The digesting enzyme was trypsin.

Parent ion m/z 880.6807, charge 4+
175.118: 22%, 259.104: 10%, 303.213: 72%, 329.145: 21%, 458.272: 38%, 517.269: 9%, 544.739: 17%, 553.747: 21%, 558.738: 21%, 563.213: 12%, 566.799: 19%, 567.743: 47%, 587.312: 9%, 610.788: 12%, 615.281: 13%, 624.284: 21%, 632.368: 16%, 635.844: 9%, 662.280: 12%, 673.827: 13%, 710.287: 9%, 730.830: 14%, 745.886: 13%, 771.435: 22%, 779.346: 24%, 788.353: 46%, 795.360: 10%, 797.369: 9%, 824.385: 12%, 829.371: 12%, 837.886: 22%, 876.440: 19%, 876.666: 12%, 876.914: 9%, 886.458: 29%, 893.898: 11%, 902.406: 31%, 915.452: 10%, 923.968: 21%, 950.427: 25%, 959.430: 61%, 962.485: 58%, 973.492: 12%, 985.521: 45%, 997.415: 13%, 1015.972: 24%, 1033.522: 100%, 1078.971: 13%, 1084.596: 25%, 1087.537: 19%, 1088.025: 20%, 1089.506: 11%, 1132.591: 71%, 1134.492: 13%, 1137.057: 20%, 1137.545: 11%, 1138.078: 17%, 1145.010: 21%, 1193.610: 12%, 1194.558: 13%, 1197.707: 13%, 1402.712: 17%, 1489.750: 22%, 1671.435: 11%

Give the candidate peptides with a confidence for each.
#1 EAAGISHEDSHIVNDVENISGNVVASNETLDKR [0.98]

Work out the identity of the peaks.
y9 at 1033.522; y2 at 303.213; y10 at 1132.591; b18 2+ at 959.430; y8 at 962.485; b11 2+ at 567.743; b15 2+ at 788.353; b17 2+ at 902.406; b18-H2O 2+ at 950.427; b15-H2O 2+ at 779.346; b19 2+ at 1015.972; b16 2+ at 837.886; y14 at 1489.750; y1 at 175.118; b4 at 329.145; b11-H2O 2+ at 558.738; b12 2+ at 624.284; b22 2+ at 1145.010; y21 2+ at 1137.057; y10 2+ at 566.799; y20 2+ at 1087.537; y13 at 1402.712; y5 at 632.368; b14 2+ at 730.830; b10 at 997.415; b23 2+ at 1194.558; b12-H2O 2+ at 615.281; b16-NH3 2+ at 829.371; y22 2+ at 1193.610; b17-NH3 2+ at 893.898; b8 at 795.360; internal SGN at 259.104; y9 2+ at 517.269